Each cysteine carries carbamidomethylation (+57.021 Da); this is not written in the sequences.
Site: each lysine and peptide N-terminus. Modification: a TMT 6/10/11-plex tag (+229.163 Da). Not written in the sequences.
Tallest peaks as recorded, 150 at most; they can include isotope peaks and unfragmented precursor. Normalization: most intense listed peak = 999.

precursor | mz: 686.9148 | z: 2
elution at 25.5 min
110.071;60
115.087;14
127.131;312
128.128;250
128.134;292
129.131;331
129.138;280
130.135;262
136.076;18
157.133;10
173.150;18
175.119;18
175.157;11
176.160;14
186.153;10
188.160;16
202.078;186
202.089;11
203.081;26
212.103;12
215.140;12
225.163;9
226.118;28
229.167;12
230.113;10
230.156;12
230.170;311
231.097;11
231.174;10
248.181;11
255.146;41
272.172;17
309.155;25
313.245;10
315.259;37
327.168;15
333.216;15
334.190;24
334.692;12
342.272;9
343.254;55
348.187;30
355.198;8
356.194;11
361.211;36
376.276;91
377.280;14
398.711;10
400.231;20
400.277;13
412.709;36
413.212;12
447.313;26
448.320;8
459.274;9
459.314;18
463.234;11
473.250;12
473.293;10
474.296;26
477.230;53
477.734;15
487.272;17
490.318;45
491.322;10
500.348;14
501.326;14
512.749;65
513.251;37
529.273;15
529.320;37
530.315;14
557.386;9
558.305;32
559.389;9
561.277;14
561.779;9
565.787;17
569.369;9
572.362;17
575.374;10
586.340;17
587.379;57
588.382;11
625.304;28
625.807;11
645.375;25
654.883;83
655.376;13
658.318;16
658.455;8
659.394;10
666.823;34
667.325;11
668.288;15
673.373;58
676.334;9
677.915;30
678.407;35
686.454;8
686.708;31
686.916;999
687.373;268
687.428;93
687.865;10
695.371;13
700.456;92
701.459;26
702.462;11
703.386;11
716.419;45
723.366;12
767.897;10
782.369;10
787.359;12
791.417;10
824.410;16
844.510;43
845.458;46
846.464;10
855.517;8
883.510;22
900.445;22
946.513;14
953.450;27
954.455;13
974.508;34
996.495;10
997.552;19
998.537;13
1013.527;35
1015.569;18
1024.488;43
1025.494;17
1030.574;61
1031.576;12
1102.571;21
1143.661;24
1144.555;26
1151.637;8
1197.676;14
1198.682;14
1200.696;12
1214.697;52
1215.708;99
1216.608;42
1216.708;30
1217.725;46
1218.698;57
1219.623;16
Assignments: [(376.276, "y1"), (490.318, "y2"), (700.456, "y4"), (844.510, "y6"), (1030.574, "y8"), (343.254, "b1"), (400.277, "b2"), (529.320, "b3"), (586.340, "b4"), (673.373, "b5"), (883.510, "b7"), (997.552, "b8"), (473.293, "y2-NH3"), (315.259, "a1"), (501.326, "a3"), (645.375, "a5"), (855.517, "a7"), (677.915, "prec-H2O 2+"), (678.407, "prec-NH3 2+"), (686.916, "prec 2+"), (355.198, "internal GSPI"), (230.170, "tag ion"), (127.131, "reporter"), (128.128, "reporter"), (128.134, "reporter"), (129.131, "reporter"), (129.138, "reporter"), (130.135, "reporter"), (231.174, "tag ion 13C"), (377.280, "y1 13C"), (491.322, "y2 13C"), (701.459, "y4 13C"), (702.462, "y4 13C2"), (1031.576, "y8 13C")]
Possible sequences: {"LGEGSPINK": "99%"}
Modifications: only the fixed ones
Molecular formula: C55[13C]8H107N13[15N]2O18
Theoretical neutral mass: 1371.8128 Da
Mass error: +1.7 ppm
Share of listed intensity explained: 57%
Source protein: SusC/RagA family TonB-linked outer membrane protein (EU348_04210, A0A411DJ50)
Order not fixed by the main ion series: P6-I7

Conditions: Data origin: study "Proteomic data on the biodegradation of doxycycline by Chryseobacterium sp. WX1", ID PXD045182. This one is from Chryseobacterium sp. P567. Sample conditions: strain: WX1; material: cells; time: 24 h; medium: doxycycline degradation medium. The proteins had been digested by trypsin. Acquisition: HCD on Orbitrap Exploris 480.